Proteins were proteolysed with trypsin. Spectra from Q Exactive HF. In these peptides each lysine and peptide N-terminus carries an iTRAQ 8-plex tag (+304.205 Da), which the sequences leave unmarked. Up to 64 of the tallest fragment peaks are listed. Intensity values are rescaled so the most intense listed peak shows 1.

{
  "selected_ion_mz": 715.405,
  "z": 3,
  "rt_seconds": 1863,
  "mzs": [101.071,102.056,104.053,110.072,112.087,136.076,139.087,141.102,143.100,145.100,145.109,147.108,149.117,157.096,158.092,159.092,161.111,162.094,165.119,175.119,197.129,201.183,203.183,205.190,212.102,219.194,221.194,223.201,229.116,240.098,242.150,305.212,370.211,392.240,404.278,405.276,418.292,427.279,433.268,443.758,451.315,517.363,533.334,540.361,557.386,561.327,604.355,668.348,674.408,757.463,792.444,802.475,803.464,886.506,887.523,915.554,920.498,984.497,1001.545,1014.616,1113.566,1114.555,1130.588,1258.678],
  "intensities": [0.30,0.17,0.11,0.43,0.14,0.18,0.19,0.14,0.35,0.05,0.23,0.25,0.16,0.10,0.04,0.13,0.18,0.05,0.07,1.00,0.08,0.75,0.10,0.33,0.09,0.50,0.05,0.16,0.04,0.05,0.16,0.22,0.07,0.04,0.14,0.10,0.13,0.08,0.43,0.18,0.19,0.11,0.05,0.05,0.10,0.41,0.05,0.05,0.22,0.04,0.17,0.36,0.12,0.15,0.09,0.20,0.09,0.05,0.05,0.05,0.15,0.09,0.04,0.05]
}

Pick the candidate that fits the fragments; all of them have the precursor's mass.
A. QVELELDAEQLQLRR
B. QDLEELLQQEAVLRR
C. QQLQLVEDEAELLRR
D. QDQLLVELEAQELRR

Answer: C, QQLQLVEDEAELLRR. Series b and y, matched ions: 2 for A, 2 for B, 15 for C and 2 for D.

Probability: 0.99
Fragment matches:
Q immonium: 101.071
E immonium: 102.056
R-NH3 immonium: 112.087
y1-NH3: 158.092
y1: 175.119
tag ion: 305.212
a1: 405.276
y3-NH3: 427.279
b1: 433.268
y7++: 443.758
a2: 533.334
y4-NH3: 540.361
y4: 557.386
b2: 561.327
b3: 674.408
y6: 757.463
y13++: 792.444
b4: 802.475
y7: 886.506
b5: 915.554
y8-NH3: 984.497
y8: 1001.545
b6: 1014.616
y9-NH3: 1113.566
y9: 1130.588
b8: 1258.678